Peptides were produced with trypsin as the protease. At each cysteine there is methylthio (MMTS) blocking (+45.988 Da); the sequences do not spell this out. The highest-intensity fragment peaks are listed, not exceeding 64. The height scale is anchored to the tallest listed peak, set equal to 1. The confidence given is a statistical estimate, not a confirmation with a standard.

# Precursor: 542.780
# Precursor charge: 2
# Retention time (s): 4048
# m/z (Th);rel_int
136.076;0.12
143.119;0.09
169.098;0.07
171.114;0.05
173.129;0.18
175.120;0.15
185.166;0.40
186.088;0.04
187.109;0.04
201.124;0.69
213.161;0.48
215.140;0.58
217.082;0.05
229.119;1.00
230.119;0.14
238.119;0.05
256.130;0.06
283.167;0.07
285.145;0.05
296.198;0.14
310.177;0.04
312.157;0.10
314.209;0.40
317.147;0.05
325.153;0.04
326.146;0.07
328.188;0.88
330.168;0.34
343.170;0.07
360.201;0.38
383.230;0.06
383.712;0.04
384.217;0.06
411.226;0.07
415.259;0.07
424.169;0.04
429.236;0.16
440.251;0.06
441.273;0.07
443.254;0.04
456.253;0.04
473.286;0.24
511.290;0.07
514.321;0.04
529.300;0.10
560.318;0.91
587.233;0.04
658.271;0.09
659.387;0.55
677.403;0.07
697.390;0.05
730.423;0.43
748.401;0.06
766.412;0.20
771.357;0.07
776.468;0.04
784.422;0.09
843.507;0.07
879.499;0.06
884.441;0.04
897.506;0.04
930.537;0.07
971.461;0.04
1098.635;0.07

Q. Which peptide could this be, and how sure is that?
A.
- LSLLAYCQK (99%)

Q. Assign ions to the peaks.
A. [(136.076, "imm. Y"), (173.129, "a(2)"), (201.124, "b(2)"), (296.198, "b(3)-H2O"), (314.209, "b(3)"), (424.169, "y(3)"), (587.233, "y(4)"), (658.271, "y(5)"), (771.357, "y(6)"), (884.441, "y(7)")]

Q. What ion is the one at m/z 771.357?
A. m/z 771.357, ion y(6), the last 6 residues (LAYCQK), charge 1+.